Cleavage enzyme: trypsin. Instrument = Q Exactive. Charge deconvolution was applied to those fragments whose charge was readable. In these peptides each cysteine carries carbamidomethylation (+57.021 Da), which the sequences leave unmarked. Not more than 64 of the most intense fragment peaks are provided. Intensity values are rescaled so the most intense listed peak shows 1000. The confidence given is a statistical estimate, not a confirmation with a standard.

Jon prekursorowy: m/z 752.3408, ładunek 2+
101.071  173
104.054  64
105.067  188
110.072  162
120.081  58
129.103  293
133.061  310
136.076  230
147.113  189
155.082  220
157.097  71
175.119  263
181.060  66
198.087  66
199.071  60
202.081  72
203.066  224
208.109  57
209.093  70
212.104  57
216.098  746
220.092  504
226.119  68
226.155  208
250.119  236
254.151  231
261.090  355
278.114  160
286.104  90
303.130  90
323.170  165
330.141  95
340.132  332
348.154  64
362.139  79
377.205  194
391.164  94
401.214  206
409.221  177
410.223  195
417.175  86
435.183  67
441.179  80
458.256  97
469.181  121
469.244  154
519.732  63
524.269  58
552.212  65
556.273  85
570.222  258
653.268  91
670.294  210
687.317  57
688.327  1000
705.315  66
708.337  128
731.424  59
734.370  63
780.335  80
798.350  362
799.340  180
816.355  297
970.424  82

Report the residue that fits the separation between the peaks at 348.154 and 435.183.
The match is serine (S): gap 87.029, residue mass 87.032.

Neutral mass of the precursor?
First m/z − 1.00728, then × 2: 1502.667 Da.

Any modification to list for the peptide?
No modification to report.

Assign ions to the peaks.
y7 688.327, SQ internal 216.098, y2 220.092, b7-H2O 798.350, ME internal 261.090, b3-NH3 340.132, y1 133.061, b7 816.355, GV-CO internal 129.103, b5-NH3 570.222, PGV internal 254.151, y2-NH3 203.066, PG internal 155.082, b6-H2O 670.294, a1 101.071, PGVSQ internal 469.244, y3-H2O 330.141, SQS internal 303.130, y4-H2O 417.175, PGVSQS internal 556.273, b9 970.424, MET internal 362.139, y2-H2O 202.081, GV internal 157.097, b2-NH3 209.093, b2 226.119, y4 435.183, SQ-H2O internal 198.087, Imm-M 104.054, y3 348.154, b2-H2O 208.109

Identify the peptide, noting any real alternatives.
1) QPMETTQPGVSQSN (prob. 0.99)

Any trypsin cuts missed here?
No site was missed.

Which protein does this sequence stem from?
Testis-specific Y-encoded-like protein 5 (TSPYL5, Q86VY4), residues 404 to 417.